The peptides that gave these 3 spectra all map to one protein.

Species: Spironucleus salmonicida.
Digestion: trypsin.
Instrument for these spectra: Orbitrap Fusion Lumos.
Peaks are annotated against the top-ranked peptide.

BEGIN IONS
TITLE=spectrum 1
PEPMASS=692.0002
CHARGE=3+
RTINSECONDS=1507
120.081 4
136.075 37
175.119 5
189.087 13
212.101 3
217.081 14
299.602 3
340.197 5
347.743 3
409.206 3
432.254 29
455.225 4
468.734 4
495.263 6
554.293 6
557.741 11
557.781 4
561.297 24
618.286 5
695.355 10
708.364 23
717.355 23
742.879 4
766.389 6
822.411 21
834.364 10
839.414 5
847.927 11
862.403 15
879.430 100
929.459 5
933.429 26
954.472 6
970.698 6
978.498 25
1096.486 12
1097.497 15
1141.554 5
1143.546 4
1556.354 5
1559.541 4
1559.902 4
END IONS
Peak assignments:
- y1+, 175.119
- y4+, 432.254
- y5+, 561.297
- y6+, 708.364
- y7+, 822.411
- y8+, 879.430
- y9+, 978.498
- y10+, 1141.554
- y15++, 847.927
- y16++, 929.459
- b2+, 217.081
- b7+, 834.364
- b8+, 933.429
- b9+, 1096.486
- y8-NH3+, 862.403
- y15-NH3++, 839.414
- b11-NH3++, 618.286
- a2+, 189.087
- internal-PN, 212.101
- internal-PNK, 340.197
- internal-PNKD, 455.225
- internal-PNKDV, 554.293
- internal-PNKDVY, 717.355
- imm F, 120.081
- imm Y, 136.075
- b9+ iso1, 1097.497
Proposed peptides: {"SEYPNKDVYVGNFESGLR": "secure, 99%"}

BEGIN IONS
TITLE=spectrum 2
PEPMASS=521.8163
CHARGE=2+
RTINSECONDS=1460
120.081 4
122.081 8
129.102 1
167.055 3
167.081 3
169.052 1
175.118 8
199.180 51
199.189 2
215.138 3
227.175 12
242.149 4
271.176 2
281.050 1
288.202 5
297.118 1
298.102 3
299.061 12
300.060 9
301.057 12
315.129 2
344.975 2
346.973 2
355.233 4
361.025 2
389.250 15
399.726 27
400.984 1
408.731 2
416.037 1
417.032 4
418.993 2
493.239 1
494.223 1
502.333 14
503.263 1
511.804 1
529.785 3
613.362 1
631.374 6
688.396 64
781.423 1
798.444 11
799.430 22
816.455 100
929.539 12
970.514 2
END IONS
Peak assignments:
- y1+, 175.118
- y2+, 288.202
- y3+, 389.250
- y4+, 502.333
- y5+, 631.374
- y6+, 688.396
- y7+, 816.455
- y7++, 408.731
- y8+, 929.539
- b2+, 227.175
- b3+, 355.233
- y2-NH3+, 271.176
- y5-H2O+, 613.362
- y7-H2O+, 798.444
- y7-NH3+, 799.430
- y7-H2O++, 399.726
- a2+, 199.180
- internal-LT, 215.138
- internal-IQ, 242.149
- internal-QGE-H2O, 297.118
- internal-QGE, 315.129
Proposed peptides: {"IIQGELTLR": "secure, 99%"}

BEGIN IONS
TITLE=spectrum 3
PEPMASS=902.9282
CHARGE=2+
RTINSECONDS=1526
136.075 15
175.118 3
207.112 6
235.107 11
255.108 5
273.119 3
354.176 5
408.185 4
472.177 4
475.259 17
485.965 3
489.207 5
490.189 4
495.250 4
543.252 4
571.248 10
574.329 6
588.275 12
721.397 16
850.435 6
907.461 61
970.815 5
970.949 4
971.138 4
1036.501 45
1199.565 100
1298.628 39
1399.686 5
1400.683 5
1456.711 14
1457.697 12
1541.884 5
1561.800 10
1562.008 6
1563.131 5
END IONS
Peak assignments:
- y1+, 175.118
- y4+, 475.259
- y5+, 574.329
- y6+, 721.397
- y7+, 850.435
- y8+, 907.461
- y9+, 1036.501
- y10+, 1199.565
- y11+, 1298.628
- y12+, 1399.686
- y13+, 1456.711
- b2+, 235.107
- b5-H2O+, 489.207
- b5-NH3+, 490.189
- b6-H2O+, 588.275
- a2+, 207.112
- internal-NGT-H2O, 255.108
- internal-NGT, 273.119
- imm Y, 136.075
- y12+ iso1, 1400.683
Proposed peptides: {"YANGTVYEGEFVNSVR": "secure, 99%"}

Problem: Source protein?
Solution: MORN repeat-containing protein (SS50377_17979, V6LDT1).

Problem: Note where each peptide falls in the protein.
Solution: SEYPNKDVYVGNFESGLR (32-49), YANGTVYEGEFVNSVR (81-96), IIQGELTLR (143-151).

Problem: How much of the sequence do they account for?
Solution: 15% of the sequence (43 out of 294 residues).